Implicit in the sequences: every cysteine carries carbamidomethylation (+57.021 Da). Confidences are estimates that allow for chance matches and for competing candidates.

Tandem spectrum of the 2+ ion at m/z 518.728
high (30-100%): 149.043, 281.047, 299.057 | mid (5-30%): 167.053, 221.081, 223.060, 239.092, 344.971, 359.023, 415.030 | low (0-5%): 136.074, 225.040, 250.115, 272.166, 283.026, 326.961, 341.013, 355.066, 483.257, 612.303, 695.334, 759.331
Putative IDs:
- NYM[+15.9949]EPNPR (good, 90%)
Modifications: oxidation on M3; Chemical formula: C43H65N13O15S; Cleavages seen: 3 of 7; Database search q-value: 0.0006; Neutral mass: 1035.441 Da
What each peak is:
136.074 → Y immonium
250.115 → a2+
272.166 → y2+
612.303 → y5+
759.331 → y6+

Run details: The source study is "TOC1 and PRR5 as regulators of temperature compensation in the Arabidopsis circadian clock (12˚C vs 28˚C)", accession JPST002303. Sample species: Arabidopsis thaliana. Digested with trypsin. Instrument: Orbitrap Exploris 480; fragmentation: HCD.